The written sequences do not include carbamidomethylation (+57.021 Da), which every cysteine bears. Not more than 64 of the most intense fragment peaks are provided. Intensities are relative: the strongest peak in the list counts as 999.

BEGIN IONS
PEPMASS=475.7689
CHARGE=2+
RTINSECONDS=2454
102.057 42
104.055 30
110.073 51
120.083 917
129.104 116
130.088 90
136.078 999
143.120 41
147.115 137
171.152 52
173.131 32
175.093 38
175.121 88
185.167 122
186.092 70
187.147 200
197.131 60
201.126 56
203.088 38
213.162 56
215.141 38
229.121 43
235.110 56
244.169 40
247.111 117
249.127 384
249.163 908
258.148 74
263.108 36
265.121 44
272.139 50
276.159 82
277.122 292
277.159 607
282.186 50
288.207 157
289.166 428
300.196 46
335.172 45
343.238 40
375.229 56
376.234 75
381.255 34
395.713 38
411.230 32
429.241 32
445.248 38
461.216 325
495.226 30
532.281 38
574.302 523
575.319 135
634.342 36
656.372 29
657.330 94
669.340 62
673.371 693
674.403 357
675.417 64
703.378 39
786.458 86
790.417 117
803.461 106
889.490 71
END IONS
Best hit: YLVLGDNR as its M+1 isotope
Probability: 0.90
Close rivals: FEVVTVEK, probability 0.05
Molecular formula: C42H68N12O13
Intensity explained: 49%
Backbone bonds with an ion: 6 of 7
Neutral mass: 949.523 Da (M+1 peak)
Explained peaks (first sequence):
m/z 136.078: imm(Y)
m/z 175.121: y1+
m/z 185.167: internal-LV-CO
m/z 213.162: internal-LV
m/z 249.163: a2+
m/z 272.139: y2-NH3+
m/z 277.159: b2+
m/z 289.166: y2+
m/z 461.216: y4+
m/z 574.302: y5+
m/z 673.371: y6+
m/z 786.458: y7+

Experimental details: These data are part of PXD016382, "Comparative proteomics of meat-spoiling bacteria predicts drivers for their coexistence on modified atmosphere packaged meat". Conditions of this sample: material: bacterial cells; medium: meat simulation medium; time: exponential growth phase. For digestion, trypsin was used. Spectra were acquired by HCD fragmentation; the instrument was Q Exactive HF-X.